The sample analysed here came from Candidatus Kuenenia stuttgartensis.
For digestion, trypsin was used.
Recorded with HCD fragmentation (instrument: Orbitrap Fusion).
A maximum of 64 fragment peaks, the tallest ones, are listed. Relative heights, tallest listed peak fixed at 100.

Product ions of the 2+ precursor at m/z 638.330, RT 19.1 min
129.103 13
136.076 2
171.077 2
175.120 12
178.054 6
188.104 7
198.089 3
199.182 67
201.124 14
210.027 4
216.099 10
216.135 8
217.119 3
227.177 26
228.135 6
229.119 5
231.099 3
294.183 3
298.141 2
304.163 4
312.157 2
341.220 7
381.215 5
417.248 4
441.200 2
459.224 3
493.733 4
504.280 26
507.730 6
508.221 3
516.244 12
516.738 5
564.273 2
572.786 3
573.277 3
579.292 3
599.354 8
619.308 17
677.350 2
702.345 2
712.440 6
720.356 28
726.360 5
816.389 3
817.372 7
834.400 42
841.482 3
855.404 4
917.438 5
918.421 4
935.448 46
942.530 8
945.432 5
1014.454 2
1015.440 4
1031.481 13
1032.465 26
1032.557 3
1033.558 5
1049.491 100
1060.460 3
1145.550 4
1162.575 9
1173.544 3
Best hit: LLNTNTDSLER
Conf.: high
Runners-up: none close
Modifications: none
Elemental formula: C52H90N16O21
Theoretical neutral mass: 1274.6466 Da
Explained intensity: 79%
Cleavages seen: 10 of 10
Neutral mass: 1274.645 Da
Termini: one end was not made by the enzyme
Order not shown by the fragments: none
Peaks accounted for: y1 175.120; y2 304.163; y3 417.248; y4 504.280; y5 619.308; y6 720.356; y7 834.400; y8 935.448; y9 1049.491; y10 1162.575; b2 227.177; b3 341.220; y6-H2O 702.345; y7-H2O 816.389; y7-NH3 817.372; y8-H2O 917.438; y8-NH3 918.421; y8-H2O 2+ 459.224; y9-H2O 1031.481; y9-NH3 1032.465; y9-H2O 2+ 516.244; y9-NH3 2+ 516.738; y10-NH3 1145.550; y10-H2O 2+ 572.786; y10-NH3 2+ 573.277; a2 199.182; internal-NT-CO 188.104; internal-NT-H2O 198.089; internal-SL 201.124; internal-NT 216.099; internal-LN 228.135